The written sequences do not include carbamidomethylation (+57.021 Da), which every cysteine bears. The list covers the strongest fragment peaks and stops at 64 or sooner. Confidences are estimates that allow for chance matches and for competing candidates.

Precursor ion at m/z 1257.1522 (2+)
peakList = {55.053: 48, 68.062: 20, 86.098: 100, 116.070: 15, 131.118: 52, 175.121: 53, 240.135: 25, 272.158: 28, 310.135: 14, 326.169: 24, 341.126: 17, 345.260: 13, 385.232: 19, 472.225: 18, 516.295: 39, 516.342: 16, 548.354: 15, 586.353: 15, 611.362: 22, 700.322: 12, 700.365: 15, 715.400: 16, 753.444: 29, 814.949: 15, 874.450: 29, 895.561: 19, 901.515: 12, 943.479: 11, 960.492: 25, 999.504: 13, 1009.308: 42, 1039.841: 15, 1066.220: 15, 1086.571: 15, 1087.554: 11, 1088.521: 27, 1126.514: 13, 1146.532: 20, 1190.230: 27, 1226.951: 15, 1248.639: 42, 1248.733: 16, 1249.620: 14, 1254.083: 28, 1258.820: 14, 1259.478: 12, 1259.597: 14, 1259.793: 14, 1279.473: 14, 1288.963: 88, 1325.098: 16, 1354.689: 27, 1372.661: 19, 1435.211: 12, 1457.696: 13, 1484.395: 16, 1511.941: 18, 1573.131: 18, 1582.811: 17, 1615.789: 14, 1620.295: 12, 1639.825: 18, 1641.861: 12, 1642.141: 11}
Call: TGILMLNMGGPETLGEVHDFLLR
Match confidence: 0.90
Modifications: none
Elemental formula: C111H181N29O33S2
Monoisotopic mass: 2512.2818 Da
Error: +3.2 ppm
Share of listed intensity explained: 24%
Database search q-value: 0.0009
Source protein: Ferrochelatase (FECH, A0A3Q2HXM8)
Position in protein: 69-91
Species: Equus caballus
Observed mass: 2512.290 Da
Residues whose order the peaks leave open: T1-I3, L4-M5, L6-M8, G10-D19, F20-L22
Fragment matches: 86.098 [imm(L/I)], 175.121 [y1], 272.158 [b3], 548.354 [y4], 611.362 [b6-H2O], 874.450 [b8], 999.504 [y18++], 1248.639 [parent-NH3++], 1582.811 [y14], 1639.825 [y15]

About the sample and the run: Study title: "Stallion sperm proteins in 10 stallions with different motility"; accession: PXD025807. Sample: Equus caballus. Sample details: material: spermatozoa; method: reversed-phase UHPLC, positive ESI, Q-TOF, auto MS/MS, label-free. Enzyme used for proteolysis: trypsin. Ions fragmented via CID.